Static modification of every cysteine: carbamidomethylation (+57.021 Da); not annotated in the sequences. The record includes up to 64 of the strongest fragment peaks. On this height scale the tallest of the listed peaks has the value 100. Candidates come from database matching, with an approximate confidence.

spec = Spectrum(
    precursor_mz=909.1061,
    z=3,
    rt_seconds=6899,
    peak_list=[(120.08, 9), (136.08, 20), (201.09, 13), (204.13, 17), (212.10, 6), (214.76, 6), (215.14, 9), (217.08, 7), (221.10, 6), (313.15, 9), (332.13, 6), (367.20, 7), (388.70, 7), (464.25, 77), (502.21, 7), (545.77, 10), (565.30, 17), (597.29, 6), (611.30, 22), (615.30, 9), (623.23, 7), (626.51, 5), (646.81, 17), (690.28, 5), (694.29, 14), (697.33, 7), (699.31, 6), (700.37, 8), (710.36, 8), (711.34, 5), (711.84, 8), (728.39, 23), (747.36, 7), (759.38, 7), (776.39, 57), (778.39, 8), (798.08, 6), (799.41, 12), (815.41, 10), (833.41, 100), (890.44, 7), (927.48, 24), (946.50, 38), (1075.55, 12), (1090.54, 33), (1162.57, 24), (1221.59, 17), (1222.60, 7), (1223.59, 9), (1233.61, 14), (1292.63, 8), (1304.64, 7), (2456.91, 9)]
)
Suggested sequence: VTN(+0.98)GELLAQYMAEAASELGPNTPYGK (confidence 90%)
Modifications: deamidation on N3
Theoretical neutral mass: 2724.2953 Da
Error: +0.4 ppm
Share of listed intensity explained: 76%
Bond coverage: 19 of 25
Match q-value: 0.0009
From protein: Endophilin-B2 (Sh3glb2, Q5PPJ9)
Location: 88-113
Precursor neutral mass: 2724.296 Da
Order not fixed by the main ion series: V1-E5, P20-N21, G25-K26
Peak identities: 136.08 imm. Y | 201.09 int(AE) | 204.13 y2 | 212.10 int(PN) | 217.08 int(TN(+0.98)) | 313.15 int(PNT) | 332.13 int(MAE) | 367.20 y3 | 388.70 y7^2+ | 464.25 y4 | 502.21 b5 | 565.30 y5 | 597.29 b6-18 | 615.30 b6 | 710.36 b7-18 | 711.34 b7-17 | 728.39 b7 | 759.38 y7-17 | 776.39 y7 | 799.41 b8 | 815.41 y8-18 | 833.41 y8 | 927.48 b9 | 946.50 y9 | 1075.55 y10 | 1090.54 b10 | 1162.57 y11 | 1221.59 b11 | 1233.61 y12 | 1292.63 b12 | 1304.64 y13

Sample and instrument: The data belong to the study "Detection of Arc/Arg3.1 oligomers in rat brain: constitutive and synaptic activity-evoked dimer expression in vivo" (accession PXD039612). Species sampled: Rattus norvegicus. The digest was prepared with trypsin. The peptide ions were fragmented by HCD; the mass spectrometer was Orbitrap Exploris 480.